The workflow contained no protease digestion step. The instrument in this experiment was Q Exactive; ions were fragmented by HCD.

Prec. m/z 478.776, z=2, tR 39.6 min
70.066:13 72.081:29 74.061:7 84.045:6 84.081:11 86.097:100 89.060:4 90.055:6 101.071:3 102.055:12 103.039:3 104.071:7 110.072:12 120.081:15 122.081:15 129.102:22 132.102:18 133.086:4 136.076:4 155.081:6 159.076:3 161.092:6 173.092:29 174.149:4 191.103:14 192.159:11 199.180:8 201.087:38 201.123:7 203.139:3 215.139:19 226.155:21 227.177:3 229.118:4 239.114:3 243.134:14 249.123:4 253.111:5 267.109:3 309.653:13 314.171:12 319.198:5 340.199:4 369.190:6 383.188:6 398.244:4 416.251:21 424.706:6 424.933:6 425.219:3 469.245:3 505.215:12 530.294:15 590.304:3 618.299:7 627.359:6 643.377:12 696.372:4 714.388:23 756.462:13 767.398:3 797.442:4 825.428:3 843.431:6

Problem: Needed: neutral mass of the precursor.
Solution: 955.537 Da = 2 × (m/z − 1.00728).

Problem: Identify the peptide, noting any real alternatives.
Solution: AEIINPKTA
Estimated probability: 99%

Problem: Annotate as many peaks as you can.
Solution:
86.097,immonium L/I
201.087,b2
173.092,a2
416.251,y4
226.155,int(PK)
215.139,int(EI-CO)
530.294,y5
243.134,int(EI)
191.103,y2
70.066,immonium P
756.462,y7
643.377,y6
314.171,b3
102.055,immonium E
84.081,immonium K-NH3
199.180,int(II-CO)
74.061,immonium T
84.045,immonium E-H2O
90.055,y1
319.198,y3
340.199,int(NPK)
398.244,y4-H2O
227.177,int(II)

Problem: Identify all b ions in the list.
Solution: b2 and b3.

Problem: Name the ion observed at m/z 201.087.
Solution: m/z 201.087 is due to b2, that is, the first 2 residues (AE), charge 1+.

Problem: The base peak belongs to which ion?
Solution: At m/z 86.097: immonium L/I, corresponding to the immonium ion of leucine or isoleucine.